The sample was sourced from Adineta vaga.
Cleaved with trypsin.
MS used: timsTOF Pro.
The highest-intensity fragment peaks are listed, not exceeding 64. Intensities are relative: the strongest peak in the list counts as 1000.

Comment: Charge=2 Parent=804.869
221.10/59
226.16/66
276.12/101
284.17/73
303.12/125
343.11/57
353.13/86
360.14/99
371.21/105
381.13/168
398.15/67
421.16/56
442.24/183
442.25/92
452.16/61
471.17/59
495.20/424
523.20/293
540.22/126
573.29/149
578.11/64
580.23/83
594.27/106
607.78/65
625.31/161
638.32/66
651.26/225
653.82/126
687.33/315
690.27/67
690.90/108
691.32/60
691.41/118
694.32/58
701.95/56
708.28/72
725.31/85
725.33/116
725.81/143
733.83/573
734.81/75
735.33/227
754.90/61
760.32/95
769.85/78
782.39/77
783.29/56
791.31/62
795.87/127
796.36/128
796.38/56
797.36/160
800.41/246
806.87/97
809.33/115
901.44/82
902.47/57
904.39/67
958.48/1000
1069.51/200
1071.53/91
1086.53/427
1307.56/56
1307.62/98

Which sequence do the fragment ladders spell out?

Precursor m/z 804.869 at 2+ works out to 1607.723 Da neutral mass.

y series, read from the C-terminus, beginning at water plus a proton (19.018):
y2 284.17: +265.15 = a gap that fits H + K (order open)
y3 371.21: +87.04 = S
y4 442.24: +71.03 = A
y5 573.29: +131.05 = M
y6 687.33: +114.04 = N
y7 800.41: +113.08 = L/I
y8 901.44: +101.03 = T
y9 958.48: +57.04 = G
y10 1086.53: +128.05 = Q
Delta (MH+ - last y): 522.20 = unidentified residues

b series, N-terminal end first, starting from the mass of a proton (1.007):
b(n) 303.12: +302.11 = unidentified residues
b(n) 360.14: +57.02 = G
b(n) 523.20: +163.06 = Y
b(n) 651.26: +128.06 = Q
b(n) 708.28: +57.02 = G
b(n) 809.33: +101.05 = T

Together the steps give <gap 302.11>GYQGTLNMAS<gap 265.15>, with each open stretch written as its mass. Mass does not tell L from I, so L stands for either.

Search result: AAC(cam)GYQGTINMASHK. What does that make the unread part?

AAC(cam) weighs 302.105, for the gap of 302.11.
HK weighs 265.154, for the gap of 265.15.
Its calculated mass is 1607.718 Da, and the precursor gives 1607.723.

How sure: 99%
Annotation: {"y2+": 284.17, "b3+": 303.12, "b4+": 360.14, "y3+": 371.21, "int. C(cam)GY": 381.13, "y4+": 442.24, "int. AC(cam)GY": 452.16, "a5+": 495.20, "b5+": 523.20, "y5+": 573.29, "y11++": 625.31, "b6+": 651.26, "y12++": 653.82, "y6+": 687.33, "b7-H2O+": 690.27, "b7+": 708.28, "y13-NH3++": 725.31, "y13-NH3++ M+1": 725.81, "y13++": 733.83, "y7-H2O+": 782.39, "b8-H2O+": 791.31, "prec-H2O++": 795.87, "prec-NH3++": 796.36, "y7+": 800.41, "b8+": 809.33, "y8+": 901.44, "b9-H2O+": 904.39, "y9+": 958.48, "y10-NH3+": 1069.51, "y10+": 1086.53, "b13-H2O+": 1307.56}